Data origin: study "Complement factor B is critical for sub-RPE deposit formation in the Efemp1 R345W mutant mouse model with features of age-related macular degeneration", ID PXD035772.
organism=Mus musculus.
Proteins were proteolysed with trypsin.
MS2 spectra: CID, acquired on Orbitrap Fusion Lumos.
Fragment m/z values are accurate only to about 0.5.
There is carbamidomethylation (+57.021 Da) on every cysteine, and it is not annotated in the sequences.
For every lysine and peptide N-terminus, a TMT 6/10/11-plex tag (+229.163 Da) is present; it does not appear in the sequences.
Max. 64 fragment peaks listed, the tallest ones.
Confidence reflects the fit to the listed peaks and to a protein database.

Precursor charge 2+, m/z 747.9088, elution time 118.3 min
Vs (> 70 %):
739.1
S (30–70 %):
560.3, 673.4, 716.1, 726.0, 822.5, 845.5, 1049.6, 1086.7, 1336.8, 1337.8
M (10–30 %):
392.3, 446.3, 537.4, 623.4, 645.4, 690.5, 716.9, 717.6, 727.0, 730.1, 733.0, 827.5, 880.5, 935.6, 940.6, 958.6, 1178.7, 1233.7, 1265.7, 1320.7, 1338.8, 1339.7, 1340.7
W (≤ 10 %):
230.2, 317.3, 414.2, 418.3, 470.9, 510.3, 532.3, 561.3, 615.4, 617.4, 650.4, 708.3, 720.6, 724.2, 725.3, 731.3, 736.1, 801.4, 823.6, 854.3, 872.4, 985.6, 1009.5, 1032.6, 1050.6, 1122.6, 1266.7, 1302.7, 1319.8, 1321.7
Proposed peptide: SENIATLQFSR (high)
Modified residues: only the fixed ones
Formula: C62[13C]4H108N17[15N]O21
Monoisotopic mass: 1493.8041 Da
Matched intensity: 51%
Backbone bonds with an ion: 9 of 10
Source protein: Titin (Ttn, A2ASS6)
Protein positions: 8432-8442
Measured neutral mass: 1493.803 Da
Ion assignments:
| m/z | ion |
|---|---|
| 537.4 | y4 |
| 650.4 | y5 |
| 822.5 | y7 |
| 935.6 | y8 |
| 1049.6 | y9 |
| 1178.7 | y10 |
| 317.3 | b1 |
| 446.3 | b2 |
| 560.3 | b3 |
| 673.4 | b4 |
| 845.5 | b6 |
| 958.6 | b7 |
| 1086.7 | b8 |
| 1233.7 | b9 |
| 1320.7 | b10 |
| 392.3 | y3-NH3 |
| 1032.6 | y9-NH3 |
| 827.5 | b6-H2O |
| 940.6 | b7-H2O |
| 1302.7 | b10-H2O |
| 418.3 | a2 |
| 532.3 | a3 |
| 645.4 | a4 |
| 739.1 | p-H2O++ |
| 561.3 | b3 M+1 |
| 823.6 | y7 M+1 |
| 1050.6 | y9 M+1 |
| 1321.7 | b10 M+1 |